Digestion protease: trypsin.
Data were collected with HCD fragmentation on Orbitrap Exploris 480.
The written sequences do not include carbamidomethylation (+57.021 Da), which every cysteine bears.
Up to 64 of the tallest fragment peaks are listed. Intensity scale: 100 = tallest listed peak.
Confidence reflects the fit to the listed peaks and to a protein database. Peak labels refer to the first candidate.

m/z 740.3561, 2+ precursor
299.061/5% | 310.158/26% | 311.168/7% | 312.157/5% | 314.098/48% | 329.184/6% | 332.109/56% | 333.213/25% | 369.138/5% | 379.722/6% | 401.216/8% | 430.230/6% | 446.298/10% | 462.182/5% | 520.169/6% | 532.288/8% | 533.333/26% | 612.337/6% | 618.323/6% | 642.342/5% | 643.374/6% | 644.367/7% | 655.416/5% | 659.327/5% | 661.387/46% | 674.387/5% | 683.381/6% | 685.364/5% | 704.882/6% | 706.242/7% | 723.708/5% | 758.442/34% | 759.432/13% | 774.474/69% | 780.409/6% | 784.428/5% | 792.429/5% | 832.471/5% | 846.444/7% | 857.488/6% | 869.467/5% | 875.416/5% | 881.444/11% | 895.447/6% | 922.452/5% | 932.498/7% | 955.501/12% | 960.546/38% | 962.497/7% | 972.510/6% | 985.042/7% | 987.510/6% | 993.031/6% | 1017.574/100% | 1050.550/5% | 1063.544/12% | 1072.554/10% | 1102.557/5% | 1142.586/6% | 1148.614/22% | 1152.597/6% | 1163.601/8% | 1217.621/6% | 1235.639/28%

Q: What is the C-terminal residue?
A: Residue: lysine (K).

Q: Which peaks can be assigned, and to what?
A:
314.10,b3-18
329.18,internal LQS
332.11,b3
333.21,y3
446.30,y4
462.18,internal SMGW
520.17,b5
533.33,y5
618.32,y11^2+
643.37,y6-18
644.37,y6-17
661.39,y6
706.24,b6
774.47,y7
960.55,y8
1017.57,y9
1148.61,y10
1217.62,y11-18
1235.64,y11

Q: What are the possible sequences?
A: DESMGWLQSIVSK (90%)

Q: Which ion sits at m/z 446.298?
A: Assignment for m/z 446.298: y4, i.e. the last 4 residues (IVSK), charge 1+.

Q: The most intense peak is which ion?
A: m/z 1017.574 is assigned as y9, that is, the last 9 residues (GWLQSIVSK), charge 1+.

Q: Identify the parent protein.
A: NADH-quinone oxidoreductase subunit B (nuoB, Q1D8S3), residues 15 to 27.

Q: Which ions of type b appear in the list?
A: b3, b5 and b6.